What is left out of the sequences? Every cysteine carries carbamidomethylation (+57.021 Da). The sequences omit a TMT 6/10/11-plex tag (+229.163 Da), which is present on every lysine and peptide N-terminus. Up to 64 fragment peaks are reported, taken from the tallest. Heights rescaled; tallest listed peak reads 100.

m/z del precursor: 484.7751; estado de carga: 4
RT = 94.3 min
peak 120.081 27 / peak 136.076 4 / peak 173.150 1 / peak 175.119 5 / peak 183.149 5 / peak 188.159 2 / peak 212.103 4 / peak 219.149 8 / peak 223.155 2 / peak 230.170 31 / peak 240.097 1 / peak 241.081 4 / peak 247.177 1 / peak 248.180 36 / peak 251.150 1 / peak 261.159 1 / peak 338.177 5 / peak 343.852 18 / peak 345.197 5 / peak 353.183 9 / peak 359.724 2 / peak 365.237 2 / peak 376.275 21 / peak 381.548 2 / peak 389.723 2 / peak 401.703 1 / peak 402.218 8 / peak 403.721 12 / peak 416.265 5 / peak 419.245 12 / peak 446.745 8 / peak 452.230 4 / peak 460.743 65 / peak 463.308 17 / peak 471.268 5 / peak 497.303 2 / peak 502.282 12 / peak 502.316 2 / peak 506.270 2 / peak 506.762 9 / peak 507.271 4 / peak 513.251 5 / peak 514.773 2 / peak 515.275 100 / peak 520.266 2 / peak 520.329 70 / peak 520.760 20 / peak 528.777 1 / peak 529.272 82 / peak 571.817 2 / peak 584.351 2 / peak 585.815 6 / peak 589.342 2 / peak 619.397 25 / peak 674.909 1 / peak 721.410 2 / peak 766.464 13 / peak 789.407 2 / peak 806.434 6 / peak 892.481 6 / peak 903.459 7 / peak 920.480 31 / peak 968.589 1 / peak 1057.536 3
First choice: RQYENHIFVGSK
Match confidence: 99%
Modifications: only the fixed ones | Calculated monoisotopic mass: 1935.0732 Da | Precursor error: -1.0 ppm | Intensity explained: 62% | Bond coverage: 8 of 11 | Source protein: Large ribosomal subunit protein mL65 (MRPS30, Q9NP92) | Location: 276-287 | Species: Homo sapiens | Residues whose order the peaks leave open: R1-E4
Ions assigned:
120.08 → F immonium
136.08 → Y immonium
223.16 → y2-H2O^2
230.17 → cleaved tag
251.15 → internal HI
261.16 → internal IF
353.18 → b6^3
376.28 → y1
403.72 → b4^2
452.23 → b5-NH3^2
460.74 → b5^2
463.31 → y2
497.30 → b2-NH3
502.32 → y3-H2O
520.27 → b6-H2O^2
520.33 → y3
520.76 → b6-NH3^2
529.27 → b6^2
585.82 → b7^2
619.40 → y4
766.46 → y5
789.41 → b4-NH3
806.43 → b4
892.48 → a5
903.46 → b5-NH3
920.48 → b5
1057.54 → b6

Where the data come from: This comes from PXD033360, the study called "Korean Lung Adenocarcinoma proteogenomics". This one is from Homo sapiens. Proteins were proteolysed with trypsin. Recorded with HCD fragmentation (instrument: Q Exactive).